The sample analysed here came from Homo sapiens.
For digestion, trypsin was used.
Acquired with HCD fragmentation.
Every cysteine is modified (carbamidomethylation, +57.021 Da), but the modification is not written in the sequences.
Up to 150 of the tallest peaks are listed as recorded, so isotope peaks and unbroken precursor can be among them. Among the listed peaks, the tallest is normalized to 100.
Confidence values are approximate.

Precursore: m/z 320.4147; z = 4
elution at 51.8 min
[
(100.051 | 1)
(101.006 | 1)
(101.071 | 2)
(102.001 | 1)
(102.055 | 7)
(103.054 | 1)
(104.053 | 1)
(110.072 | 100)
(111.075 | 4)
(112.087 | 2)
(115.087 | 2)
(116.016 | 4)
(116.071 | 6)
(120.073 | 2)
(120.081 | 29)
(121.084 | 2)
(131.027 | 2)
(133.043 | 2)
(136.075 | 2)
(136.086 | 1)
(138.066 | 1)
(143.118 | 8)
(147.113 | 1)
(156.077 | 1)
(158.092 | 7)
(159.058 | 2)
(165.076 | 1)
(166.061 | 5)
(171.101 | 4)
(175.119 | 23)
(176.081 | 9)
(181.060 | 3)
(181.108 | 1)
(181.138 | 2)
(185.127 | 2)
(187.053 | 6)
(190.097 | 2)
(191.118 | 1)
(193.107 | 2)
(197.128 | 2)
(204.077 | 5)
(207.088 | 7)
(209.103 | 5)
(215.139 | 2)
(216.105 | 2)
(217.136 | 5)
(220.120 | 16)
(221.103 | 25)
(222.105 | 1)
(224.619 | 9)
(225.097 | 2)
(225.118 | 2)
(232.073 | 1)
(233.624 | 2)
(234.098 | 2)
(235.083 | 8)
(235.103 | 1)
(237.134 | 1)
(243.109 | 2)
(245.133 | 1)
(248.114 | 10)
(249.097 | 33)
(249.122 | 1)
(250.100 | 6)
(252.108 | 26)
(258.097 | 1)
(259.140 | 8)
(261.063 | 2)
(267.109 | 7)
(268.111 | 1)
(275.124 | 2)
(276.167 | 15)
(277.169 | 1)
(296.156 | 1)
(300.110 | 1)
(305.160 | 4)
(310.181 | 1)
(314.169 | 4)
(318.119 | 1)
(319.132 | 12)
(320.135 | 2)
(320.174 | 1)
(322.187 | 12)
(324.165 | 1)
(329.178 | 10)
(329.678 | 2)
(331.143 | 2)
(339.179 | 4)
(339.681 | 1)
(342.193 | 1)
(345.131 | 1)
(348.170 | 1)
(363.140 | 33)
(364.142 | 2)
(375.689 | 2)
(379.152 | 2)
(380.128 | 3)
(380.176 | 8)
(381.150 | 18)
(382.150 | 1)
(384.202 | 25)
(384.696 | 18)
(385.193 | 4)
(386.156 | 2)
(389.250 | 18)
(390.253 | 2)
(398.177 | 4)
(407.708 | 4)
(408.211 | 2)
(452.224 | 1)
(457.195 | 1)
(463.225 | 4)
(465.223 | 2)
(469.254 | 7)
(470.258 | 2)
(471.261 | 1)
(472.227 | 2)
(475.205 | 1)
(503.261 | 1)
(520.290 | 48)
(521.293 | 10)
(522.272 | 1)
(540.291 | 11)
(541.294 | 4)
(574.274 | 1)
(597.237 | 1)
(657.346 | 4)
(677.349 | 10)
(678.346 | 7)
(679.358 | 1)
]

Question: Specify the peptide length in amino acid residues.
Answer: The peptide has 10 residues.

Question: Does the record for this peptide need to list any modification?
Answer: No, none.

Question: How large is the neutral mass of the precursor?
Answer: Evaluating 4 × (m/z − 1.00728) gives 1277.630 Da.

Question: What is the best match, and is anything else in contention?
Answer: HNEIQHMITR
Match confidence: 99%

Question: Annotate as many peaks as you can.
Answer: imm(Q) (101.071), imm(E) (102.055), imm(M) (104.053), imm(H) (110.072), imm(H) iso1 (111.075), imm(R-NH3) (112.087), y1-NH3 (158.092), y1 (175.119), IT-H2O internal (197.128), IT internal (215.139), MI-CO internal (217.136), b2-H2O (234.098), b2-NH3 (235.083), MI internal (245.133), b2 (252.108), y2-NH3 (259.140), y2 (276.167), y2 iso1 (277.169), y5^2+ (329.178), y5^2+ iso1 (329.678), b3-H2O (363.140), b3-H2O iso1 (364.142), b6^2+ (380.176), b3 (381.150), b3 iso1 (382.150), y6-H2O^2+ (384.202), y6-NH3^2+ (384.696), y3 (389.250), y3 iso1 (390.253), y4-NH3 (503.261), y4 (520.290), y4 iso1 (521.293), y5 (657.346)

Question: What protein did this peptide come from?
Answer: Transcription termination factor 3, mitochondrial (MTERF3, Q96E29), residues 309 to 318.

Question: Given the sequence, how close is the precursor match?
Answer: We calculate m/z 320.4147, so the error is -0.2 ppm.